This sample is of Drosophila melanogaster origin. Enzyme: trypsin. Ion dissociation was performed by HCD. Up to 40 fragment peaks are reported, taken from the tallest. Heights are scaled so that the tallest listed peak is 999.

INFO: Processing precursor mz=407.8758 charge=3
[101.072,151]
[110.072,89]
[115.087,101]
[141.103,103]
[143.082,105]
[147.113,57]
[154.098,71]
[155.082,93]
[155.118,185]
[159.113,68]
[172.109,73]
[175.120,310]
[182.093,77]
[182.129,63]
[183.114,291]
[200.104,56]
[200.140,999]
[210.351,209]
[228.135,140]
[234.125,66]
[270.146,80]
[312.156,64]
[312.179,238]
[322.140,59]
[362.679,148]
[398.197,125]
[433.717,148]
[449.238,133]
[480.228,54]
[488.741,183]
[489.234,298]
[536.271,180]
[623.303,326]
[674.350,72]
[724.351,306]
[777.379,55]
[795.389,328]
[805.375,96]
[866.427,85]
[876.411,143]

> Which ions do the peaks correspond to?
175.120: y1, 312.179: y2, 449.238: y3, 536.271: y4, 623.303: y5, 312.156: y5++, 724.351: y6, 362.679: y6++, 795.389: y7, 398.197: y7++, 866.427: y8, 433.717: y8++, 228.135: b2, 777.379: y7-H2O, 488.741: y9-H2O++, 489.234: y9-NH3++, 200.140: a2, 115.087: AA-CO internal, 143.082: AA internal, 172.109: QA-CO internal, 200.104: QA internal, 101.072: imm. Q, 110.072: imm. H

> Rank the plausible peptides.
* NLQAATSSHHR (confidence 99%)

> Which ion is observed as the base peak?
It is a2 at m/z 200.140: the first 2 residues (NL), charge 1+, minus CO.

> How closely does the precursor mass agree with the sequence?
Against the calculated m/z of 407.8743, the error is +3.7 ppm.

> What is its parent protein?
Very long-chain specific acyl-CoA dehydrogenase, mitochondrial (CG7461-RB, C9QPI7), residues 606 to 616; the same sequence is also encoded elsewhere (other genes: 1).